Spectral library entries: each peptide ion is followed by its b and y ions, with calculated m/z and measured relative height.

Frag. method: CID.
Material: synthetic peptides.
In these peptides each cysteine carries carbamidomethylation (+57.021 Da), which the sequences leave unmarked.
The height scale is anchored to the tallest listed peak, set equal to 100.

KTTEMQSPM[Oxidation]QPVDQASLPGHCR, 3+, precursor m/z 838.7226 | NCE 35
313.645 6 y(5)++
331.198 1 b(3)+
335.150 3 y(2)+
403.689 2 b(7)++
413.703 2 y(7)++
449.222 2 y(8)++
452.216 2 b(8)++
460.240 4 b(4)+
472.209 3 y(3)+
513.251 6 y(9)++
525.733 2 b(9)++
529.230 5 y(4)+
570.764 4 y(10)++
591.281 7 b(5)+
620.299 4 y(11)++
626.283 100 y(5)+
638.289 5 b(11)++
668.825 25 y(12)++
687.823 5 b(12)++
719.339 19 b(6)+
732.854 8 y(13)++
739.367 20 y(6)+
745.337 8 b(13)++
806.371 39 b(7)+
809.366 8 b(14)++
826.399 46 y(7)+
844.885 4 b(15)++
854.898 20 y(15)++
888.401 5 b(16)++
897.436 20 y(8)+
898.414 29 y(16)++
903.424 2 b(8)+
944.943 15 b(17)++
962.444 5 y(17)++
993.469 1 b(18)++
1025.495 10 y(9)+
1027.964 7 y(18)++
1050.459 9 b(9)+
1090.509 5 b(20)++
1092.485 3 y(19)++
1140.521 20 y(10)+
1143.009 11 y(20)++
1170.525 5 b(21)++
1178.518 18 b(10)+
1193.533 23 y(21)++
1239.590 3 y(11)+
1336.643 12 y(12)+
1374.639 5 b(12)+
1489.666 7 b(13)+
1688.762 2 b(15)+
1888.878 1 b(17)+

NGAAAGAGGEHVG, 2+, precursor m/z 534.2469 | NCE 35
243.109 6 b(3)+
312.167 6 y(3)+
314.146 22 b(4)+
377.678 1 y(9)++
385.183 34 b(5)+
441.209 3 y(4)+
442.204 8 b(6)+
447.197 13 b(11)++
496.731 23 b(12)++
498.231 18 y(5)+
513.242 15 b(7)+
555.252 54 y(6)+
570.263 3 b(8)+
626.289 21 y(7)+
627.284 8 b(9)+
683.311 100 y(8)+
754.348 58 y(9)+
756.327 4 b(10)+
825.385 8 y(10)+
893.386 5 b(11)+

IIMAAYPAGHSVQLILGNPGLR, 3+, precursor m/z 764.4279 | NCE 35
358.216 1 b(3)+
420.259 1 y(8)++
442.277 11 y(4)+
500.290 3 b(5)+
540.830 3 y(10)++
556.320 13 y(5)+
590.364 2 y(11)++
606.316 3 b(12)++
613.342 100 y(6)+
633.880 6 y(12)++
663.353 7 b(6)+
670.345 13 b(13)++
702.410 8 y(13)++
726.426 76 y(7)+
730.920 3 y(14)++
783.429 72 b(15)++
814.965 8 y(16)++
831.443 3 b(8)+
839.510 64 y(8)+
868.482 21 b(17)++
888.465 3 b(9)+
896.497 10 y(17)++
925.503 16 b(18)++
932.015 7 y(18)++
952.594 3 y(9)+
967.534 4 y(19)++
974.030 3 b(19)++
1002.540 2 b(20)++
1025.524 2 b(10)+
1033.054 13 y(20)++
1059.082 4 b(21)++
1080.652 3 y(10)+
1089.596 1 y(21)++
1211.624 2 b(12)+
1339.683 1 b(13)+

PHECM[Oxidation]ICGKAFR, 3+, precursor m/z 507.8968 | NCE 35
175.119 4 y(1)+
235.119 35 b(2)+
289.674 4 y(5)++
322.187 4 y(2)+
336.117 4 b(5)++
364.162 7 b(3)+
369.689 9 y(6)++
393.224 13 y(3)+
426.231 7 y(7)++
472.675 7 b(7)++
499.749 37 y(8)++
521.319 4 y(4)+
578.341 22 y(5)+
579.764 22 y(9)++
644.286 100 y(10)++
671.228 11 b(5)+
674.286 2 b(11)++
712.815 33 y(11)++
738.372 15 y(6)+
784.312 7 b(6)+
851.456 2 y(7)+

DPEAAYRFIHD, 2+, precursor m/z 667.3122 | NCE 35
271.104 7 y(2)+
342.130 2 b(3)+
413.167 2 b(4)+
484.204 3 b(5)+
496.751 4 y(8)++
531.256 2 y(4)+
532.264 2 b(9)++
561.272 3 y(9)++
600.793 53 b(10)++
609.799 100 y(10)++
647.267 1 b(6)+
687.357 2 y(5)+
803.368 2 b(7)+
850.421 5 y(6)+
921.458 6 y(7)+
950.437 3 b(8)+
992.495 4 y(8)+
1063.521 16 b(9)+

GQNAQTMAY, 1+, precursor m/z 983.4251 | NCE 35
300.130 1 b(3)+
371.167 5 b(4)+
485.206 5 y(4)+
499.226 11 b(5)+
600.274 26 b(6)+
613.265 9 y(5)+
684.302 7 y(6)+
731.314 60 b(7)+
798.345 6 y(7)+
802.351 100 b(8)+

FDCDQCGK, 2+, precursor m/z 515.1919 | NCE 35
147.113 3 y(1)+
204.134 13 y(2)+
246.615 5 y(4)++
263.103 34 b(2)+
304.129 3 y(5)++
364.165 26 y(3)+
384.144 40 y(6)++
423.133 26 b(3)+
492.223 26 y(4)+
538.160 19 b(4)+
607.250 45 y(5)+
666.219 8 b(5)+
767.281 100 y(6)+
826.249 8 b(6)+
882.308 35 y(7)+
883.271 23 b(7)+

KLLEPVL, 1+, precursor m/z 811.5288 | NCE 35
231.170 2 y(2)+
242.186 2 b(2)+
328.223 32 y(3)+
355.270 6 b(3)+
457.266 10 y(4)+
484.313 100 b(4)+
570.350 4 y(5)+
581.366 7 b(5)+
680.434 69 b(6)+
683.434 5 y(6)+

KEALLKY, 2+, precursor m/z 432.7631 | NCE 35
182.081 70 y(1)+
221.637 6 b(4)++
258.145 12 b(2)+
268.676 3 y(4)++
310.176 33 y(2)+
329.182 6 b(3)+
342.226 15 b(6)++
423.260 45 y(3)+
442.266 9 b(4)+
536.344 6 y(4)+
555.350 94 b(5)+
607.381 45 y(5)+
683.445 100 b(6)+
736.424 76 y(6)+

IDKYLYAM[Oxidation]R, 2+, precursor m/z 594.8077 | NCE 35
175.119 2 y(1)+
229.118 2 b(2)+
322.154 5 y(2)+
357.213 13 b(3)+
393.191 13 y(3)+
434.234 2 b(7)++
480.752 100 y(7)++
520.277 41 b(4)+
538.266 32 y(8)++
556.255 48 y(4)+
633.361 22 b(5)+
669.339 66 y(5)+
796.424 14 b(6)+
832.402 82 y(6)+
867.461 3 b(7)+
960.497 7 y(7)+
1014.496 4 b(8)+
1075.524 2 y(8)+

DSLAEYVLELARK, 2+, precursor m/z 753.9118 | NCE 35
303.214 12 y(2)+
316.150 16 b(3)+
365.235 2 y(6)++
374.251 17 y(3)+
387.187 13 b(4)+
414.769 4 y(7)++
487.335 50 y(4)+
496.300 9 y(8)++
516.230 15 b(5)+
560.822 16 y(9)++
596.340 54 y(10)++
616.378 71 y(5)+
652.882 67 y(11)++
679.293 45 b(6)+
680.859 19 b(12)++
696.398 99 y(12)++
729.462 100 y(6)+
778.362 19 b(7)+
828.530 75 y(7)+
891.446 13 b(8)+
991.594 92 y(8)+
1020.488 14 b(9)+
1120.636 54 y(9)+
1133.573 7 b(10)+
1191.673 35 y(10)+
1204.610 4 b(11)+
1304.757 4 y(11)+
1360.711 14 b(12)+

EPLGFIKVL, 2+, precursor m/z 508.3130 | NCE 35
231.170 31 y(2)+
340.187 4 b(3)+
359.265 79 y(3)+
395.265 42 y(7)++
442.766 17 b(8)++
443.792 12 y(8)++
472.349 100 y(4)+
544.277 2 b(5)+
619.418 15 y(5)+
657.361 4 b(6)+
676.439 25 y(6)+
785.456 10 b(7)+
789.523 10 y(7)+
884.524 10 b(8)+